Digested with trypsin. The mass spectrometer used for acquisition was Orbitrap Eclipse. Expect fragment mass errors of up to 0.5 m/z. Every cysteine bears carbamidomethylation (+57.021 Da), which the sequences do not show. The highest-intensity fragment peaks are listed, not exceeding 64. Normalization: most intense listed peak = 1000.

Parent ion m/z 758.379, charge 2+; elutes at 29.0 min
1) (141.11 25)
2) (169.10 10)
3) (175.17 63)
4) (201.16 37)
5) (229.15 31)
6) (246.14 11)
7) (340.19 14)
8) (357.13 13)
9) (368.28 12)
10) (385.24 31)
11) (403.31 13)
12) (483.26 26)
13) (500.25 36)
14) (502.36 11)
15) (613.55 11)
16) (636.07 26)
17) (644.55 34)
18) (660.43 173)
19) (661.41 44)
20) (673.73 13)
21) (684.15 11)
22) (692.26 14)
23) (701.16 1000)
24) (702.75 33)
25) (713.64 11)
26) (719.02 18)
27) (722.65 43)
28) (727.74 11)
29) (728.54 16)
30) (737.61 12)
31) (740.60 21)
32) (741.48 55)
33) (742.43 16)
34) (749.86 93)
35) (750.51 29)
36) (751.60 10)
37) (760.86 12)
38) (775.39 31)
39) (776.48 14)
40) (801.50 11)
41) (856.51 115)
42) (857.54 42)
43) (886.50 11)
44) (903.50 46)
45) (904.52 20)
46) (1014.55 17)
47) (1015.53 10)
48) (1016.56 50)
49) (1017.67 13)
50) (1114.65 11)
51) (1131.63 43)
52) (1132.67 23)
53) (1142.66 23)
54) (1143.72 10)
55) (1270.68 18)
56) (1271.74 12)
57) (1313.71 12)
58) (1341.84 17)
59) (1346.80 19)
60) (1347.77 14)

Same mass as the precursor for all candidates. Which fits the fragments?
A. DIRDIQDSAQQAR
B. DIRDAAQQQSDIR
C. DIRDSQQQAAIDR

(A)
Looking at matched b and y ions, we get 21 for A, 10 for B and 13 for C.

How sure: 99%
Marked peaks: y_1 (175.17) | y_4 (502.36) | y_6 (660.43) | y_7 (775.39) | y_8 (903.50) | y_9 (1016.56) | y_10 (1131.63) | y_11(2+) (644.55) | y_12(2+) (701.16) | b_3 (385.24) | b_4 (500.25) | b_6 (741.48) | b_7 (856.51) | b_9 (1014.55) | b_10 (1142.66) | b_4-NH3 (483.26) | a_2 (201.16) | y_6+i (661.41) | b_6+i (742.43) | y_7+i (776.48) | b_7+i (857.54) | y_8+i (904.52) | b_9+i (1015.53) | y_9+i (1017.67) | y_10+i (1132.67) | b_10+i (1143.72)